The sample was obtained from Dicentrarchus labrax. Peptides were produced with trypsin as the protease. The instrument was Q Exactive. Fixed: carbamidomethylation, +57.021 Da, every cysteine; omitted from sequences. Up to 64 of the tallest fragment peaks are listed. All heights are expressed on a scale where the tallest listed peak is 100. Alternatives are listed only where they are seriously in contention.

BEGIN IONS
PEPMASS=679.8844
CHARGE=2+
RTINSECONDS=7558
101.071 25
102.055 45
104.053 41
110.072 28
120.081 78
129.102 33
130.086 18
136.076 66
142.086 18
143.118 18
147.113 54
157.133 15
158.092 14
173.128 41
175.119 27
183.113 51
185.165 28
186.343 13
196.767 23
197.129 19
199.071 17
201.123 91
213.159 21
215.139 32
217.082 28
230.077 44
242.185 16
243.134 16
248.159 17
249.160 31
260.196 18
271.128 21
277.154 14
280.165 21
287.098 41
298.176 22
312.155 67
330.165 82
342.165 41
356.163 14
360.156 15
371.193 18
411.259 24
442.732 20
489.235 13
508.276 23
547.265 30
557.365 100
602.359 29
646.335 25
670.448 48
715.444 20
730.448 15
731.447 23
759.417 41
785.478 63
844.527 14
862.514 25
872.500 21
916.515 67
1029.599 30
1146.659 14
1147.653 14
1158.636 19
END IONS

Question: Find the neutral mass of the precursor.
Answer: It is 1357.754 Da, since (m/z − 1.00728) × 2 gives that value.

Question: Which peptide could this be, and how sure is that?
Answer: LSELMDLPSIIK, almost certain

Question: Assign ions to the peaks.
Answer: 147.113 = y(1) +K, 260.196 = y(2) +I, 557.365 = y(5) +PSI, 670.448 = y(6) +L, 785.478 = y(7) +D, 916.515 = y(8) +M, 1029.599 = y(9) +L, 1158.636 = y(10) +E, 201.123 = b(2) +LS, 330.165 = b(3) +E, 129.102 = y(1)-H2O, 130.086 = y(1)-NH3, 242.185 = y(2)-H2O, 183.113 = b(2)-H2O, 312.155 = b(3)-H2O, 173.128 = a(2), 280.165 = int(LPS-H2O), 298.176 = int(LPS), 360.156 = int(LMD), 411.259 = int(LPSI), 102.055 = immonium E, 104.053 = immonium M

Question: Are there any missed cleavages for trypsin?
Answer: Zero.